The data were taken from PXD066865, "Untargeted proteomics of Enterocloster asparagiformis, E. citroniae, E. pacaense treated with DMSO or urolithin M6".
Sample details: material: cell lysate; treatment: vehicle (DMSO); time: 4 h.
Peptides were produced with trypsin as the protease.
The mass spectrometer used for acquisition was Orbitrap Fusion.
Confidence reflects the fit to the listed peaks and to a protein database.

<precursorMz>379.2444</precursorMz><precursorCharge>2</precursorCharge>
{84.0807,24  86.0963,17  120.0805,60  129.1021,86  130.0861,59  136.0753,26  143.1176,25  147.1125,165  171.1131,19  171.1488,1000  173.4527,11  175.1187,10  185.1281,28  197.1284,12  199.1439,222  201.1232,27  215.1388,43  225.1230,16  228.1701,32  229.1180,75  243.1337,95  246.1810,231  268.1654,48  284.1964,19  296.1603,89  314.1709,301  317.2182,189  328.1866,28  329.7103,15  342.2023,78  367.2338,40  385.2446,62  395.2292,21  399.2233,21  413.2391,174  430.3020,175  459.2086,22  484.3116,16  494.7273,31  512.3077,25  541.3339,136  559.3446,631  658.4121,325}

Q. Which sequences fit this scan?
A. VVELAVK [99%]

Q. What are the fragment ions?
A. immonium K-NH3 (84.0807); immonium L/I (86.0963); y1-H2O (129.1021); y1-NH3 (130.0861); int. AV-CO (143.1176); y1 (147.1125); int. AV (171.1131); a2 (171.1488); int. LA (185.1281); b2 (199.1439); int. VE-CO (201.1232); int. EL-CO (215.1388); int. EL-H2O (225.1230); y2-H2O (228.1701); int. VE (229.1180); int. EL (243.1337); y2 (246.1810); int. LAV (284.1964); int. ELA-H2O (296.1603); int. ELA (314.1709); y3 (317.2182); b3 (328.1866); y6²⁺ (329.7103); int. VEL (342.2023); int. VELA (413.2391); y4 (430.3020); a5 (484.3116); b5 (512.3077); y5-H2O (541.3339); y5 (559.3446); y6 (658.4121)

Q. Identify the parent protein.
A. 50S ribosomal protein L13 (rplM, C0CVE2, [Clostridium] asparagiforme), residues 53 to 59.

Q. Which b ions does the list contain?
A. b2, b3 and b5.